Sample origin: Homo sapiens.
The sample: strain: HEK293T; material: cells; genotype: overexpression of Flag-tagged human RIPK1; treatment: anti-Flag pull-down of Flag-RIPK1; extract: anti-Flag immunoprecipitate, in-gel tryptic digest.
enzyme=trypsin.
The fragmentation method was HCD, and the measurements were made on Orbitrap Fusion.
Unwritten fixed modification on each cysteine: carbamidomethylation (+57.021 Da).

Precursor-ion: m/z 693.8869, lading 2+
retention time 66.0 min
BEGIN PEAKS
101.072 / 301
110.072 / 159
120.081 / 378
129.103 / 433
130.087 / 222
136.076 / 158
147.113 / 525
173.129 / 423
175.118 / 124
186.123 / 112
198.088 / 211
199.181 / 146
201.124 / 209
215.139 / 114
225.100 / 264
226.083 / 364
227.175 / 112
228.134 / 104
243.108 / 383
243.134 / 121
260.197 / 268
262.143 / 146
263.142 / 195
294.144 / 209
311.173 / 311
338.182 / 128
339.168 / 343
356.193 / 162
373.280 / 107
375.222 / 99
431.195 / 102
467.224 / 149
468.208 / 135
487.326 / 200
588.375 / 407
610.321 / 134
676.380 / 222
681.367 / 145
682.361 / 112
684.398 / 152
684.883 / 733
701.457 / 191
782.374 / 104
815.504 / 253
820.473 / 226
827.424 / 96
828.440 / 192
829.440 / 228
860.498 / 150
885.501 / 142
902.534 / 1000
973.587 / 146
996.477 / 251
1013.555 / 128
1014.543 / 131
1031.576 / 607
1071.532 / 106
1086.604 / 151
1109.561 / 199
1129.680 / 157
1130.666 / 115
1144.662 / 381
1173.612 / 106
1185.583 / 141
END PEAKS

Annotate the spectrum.
y1 (147.11) | y2 (260.20) | y3 (373.28) | y4 (487.33) | y5 (588.38) | y6 (701.46) | y7 (815.50) | y8 (902.53) | y9 (1031.58) | y10 (1144.66) | b2 (243.11) | b3 (356.19) | y1-H2O (129.10) | y1-NH3 (130.09) | y8-NH3 (885.50) | y9-H2O (1013.56) | y9-NH3 (1014.54) | b2-H2O (225.10) | b2-NH3 (226.08) | b3-H2O (338.18) | b3-NH3 (339.17) | b4-H2O (467.22) | b4-NH3 (468.21) | b7-NH3 (782.37) | b9-H2O (996.48) | b10-H2O (1109.56) | a1 (101.07) | prec-H2O^2+ (684.88) | int LI-CO (199.18) | int LT (215.14) | int LI (227.18) | int NL (228.13) | int LE (243.13)

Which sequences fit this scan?
QNLESNLTNLIK
Probability: 99%
Close rivals: none

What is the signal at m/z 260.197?
m/z 260.197 = y2; the last 2 residues (IK), charge 1+.

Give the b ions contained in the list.
b2 and b3.

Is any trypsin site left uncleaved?
There are none.